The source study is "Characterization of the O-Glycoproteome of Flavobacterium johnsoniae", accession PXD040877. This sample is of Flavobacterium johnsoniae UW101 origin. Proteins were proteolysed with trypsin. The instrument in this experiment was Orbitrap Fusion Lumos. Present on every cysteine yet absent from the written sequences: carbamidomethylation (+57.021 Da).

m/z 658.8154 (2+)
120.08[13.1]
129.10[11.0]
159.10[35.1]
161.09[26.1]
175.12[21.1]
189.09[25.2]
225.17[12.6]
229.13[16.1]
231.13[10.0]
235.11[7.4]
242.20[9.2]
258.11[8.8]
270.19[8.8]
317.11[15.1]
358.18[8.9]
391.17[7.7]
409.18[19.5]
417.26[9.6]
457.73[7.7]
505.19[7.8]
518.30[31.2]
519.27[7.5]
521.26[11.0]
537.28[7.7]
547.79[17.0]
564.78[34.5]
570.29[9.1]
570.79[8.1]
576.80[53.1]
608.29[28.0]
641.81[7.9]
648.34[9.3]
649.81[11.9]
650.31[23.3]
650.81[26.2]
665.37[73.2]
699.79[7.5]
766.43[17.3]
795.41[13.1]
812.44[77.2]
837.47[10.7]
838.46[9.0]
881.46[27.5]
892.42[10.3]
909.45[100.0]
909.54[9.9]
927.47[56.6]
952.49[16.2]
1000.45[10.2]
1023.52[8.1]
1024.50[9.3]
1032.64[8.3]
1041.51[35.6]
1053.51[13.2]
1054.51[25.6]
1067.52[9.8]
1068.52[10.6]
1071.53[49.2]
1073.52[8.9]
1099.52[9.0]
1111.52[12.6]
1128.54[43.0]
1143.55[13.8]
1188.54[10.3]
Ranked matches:
1. TSSNDFFTNRK	0.99
Mods: none
Formula: C56H85N17O20
Calculated mass: 1315.6157 Da
Intensity explained: 52%
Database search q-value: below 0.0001
From protein: Two component regulator three Y domain protein (Fjoh_0602, A5FMD2)
Observed mass: 1315.616 Da
Order taken from the database: N9-K11
Peak identities: 120.08 is Imm-F, 129.10 is y1-H2O, 161.09 is a2, 189.09 is b2, 258.11 is b3-H2O, 317.11 is int. SND, 417.26 is y3, 505.19 is b5, 518.30 is y4, 519.27 is int. FTNR, 521.26 is y8^2+, 564.78 is y9^2+, 608.29 is y10^2+, 648.34 is y5-NH3, 649.81 is precursor-H2O^2+, 665.37 is y5, 795.41 is y6-NH3, 812.44 is y6, 909.45 is y7-H2O, 927.47 is y7, 1041.51 is y8, 1111.52 is y9-NH3, 1128.54 is y9